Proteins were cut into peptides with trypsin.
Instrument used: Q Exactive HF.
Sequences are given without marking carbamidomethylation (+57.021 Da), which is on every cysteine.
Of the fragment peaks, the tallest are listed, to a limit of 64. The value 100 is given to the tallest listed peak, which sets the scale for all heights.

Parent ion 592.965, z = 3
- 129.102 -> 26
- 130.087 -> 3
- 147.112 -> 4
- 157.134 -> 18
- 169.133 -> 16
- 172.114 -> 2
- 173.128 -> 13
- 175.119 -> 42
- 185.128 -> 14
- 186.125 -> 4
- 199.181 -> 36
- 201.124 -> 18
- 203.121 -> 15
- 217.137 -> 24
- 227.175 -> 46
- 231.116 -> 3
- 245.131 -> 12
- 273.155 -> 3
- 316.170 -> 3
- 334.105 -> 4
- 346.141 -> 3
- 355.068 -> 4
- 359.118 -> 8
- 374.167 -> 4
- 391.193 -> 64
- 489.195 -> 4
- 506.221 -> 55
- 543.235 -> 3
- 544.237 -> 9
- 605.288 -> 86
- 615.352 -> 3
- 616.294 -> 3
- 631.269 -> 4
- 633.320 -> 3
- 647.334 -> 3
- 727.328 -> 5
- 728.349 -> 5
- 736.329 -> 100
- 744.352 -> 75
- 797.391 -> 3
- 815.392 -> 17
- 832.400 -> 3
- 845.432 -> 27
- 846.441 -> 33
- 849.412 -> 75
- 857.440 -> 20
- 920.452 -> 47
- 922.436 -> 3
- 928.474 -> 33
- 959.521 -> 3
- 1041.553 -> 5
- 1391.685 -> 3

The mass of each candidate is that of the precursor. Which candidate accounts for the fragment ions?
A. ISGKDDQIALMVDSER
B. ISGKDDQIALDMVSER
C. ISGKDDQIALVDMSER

Answer: A, ISGKDDQIALMVDSER. Matched b and y ions by option: 14 for A, 12 for B and 12 for C.

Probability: 99%
Peak assignments:
- y6, 736.329
- y5, 605.288
- b7, 744.352
- y7, 849.412
- y3, 391.193
- y4, 506.221
- y8, 920.452
- y1, 175.119
- b9, 928.474
- internal LM-CO, 217.137
- b8, 857.440
- internal IA-CO, 157.134
- b2, 201.124
- internal MV-CO, 203.121
- internal IA, 185.128
- a2, 173.128
- internal LM, 245.131
- internal DDQ, 359.118
- b10, 1041.553
- b7-NH3, 727.328
- y4-NH3, 489.195
- y3-NH3, 374.167
- internal GK, 186.125
- internal SGK, 273.155
- internal ALM, 316.170
- b6, 616.294
- internal MV, 231.116
- y15++, 832.400
- internal MVD, 346.141